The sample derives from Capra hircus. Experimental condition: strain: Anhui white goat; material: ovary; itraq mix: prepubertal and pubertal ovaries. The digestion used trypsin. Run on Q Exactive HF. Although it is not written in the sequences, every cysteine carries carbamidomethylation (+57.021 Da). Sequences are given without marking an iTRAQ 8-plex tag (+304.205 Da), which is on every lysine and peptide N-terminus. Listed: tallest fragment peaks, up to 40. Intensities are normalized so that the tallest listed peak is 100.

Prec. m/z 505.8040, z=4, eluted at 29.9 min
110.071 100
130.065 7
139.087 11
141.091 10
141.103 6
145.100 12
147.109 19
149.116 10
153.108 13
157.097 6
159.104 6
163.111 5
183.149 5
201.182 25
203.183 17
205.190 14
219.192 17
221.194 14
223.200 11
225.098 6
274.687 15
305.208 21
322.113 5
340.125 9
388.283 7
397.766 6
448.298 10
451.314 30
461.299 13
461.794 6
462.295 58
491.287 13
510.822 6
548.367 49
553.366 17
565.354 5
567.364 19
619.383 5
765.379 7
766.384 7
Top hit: WKPLHSDPK (99%)
Calculated monoisotopic mass: 2019.2034 Da; Explained intensity: 53%
Peak assignments: 451.314 [y1], 548.367 [y2], 274.687 [y2(2+)], 491.287 [b1], 462.295 [b2(2+)], 510.822 [b3(2+)], 567.364 [b4(2+)], 225.098 [int. HS], 322.113 [int. HSD-H2O], 340.125 [int. HSD], 110.071 [H immonium], 305.208 [tag ion]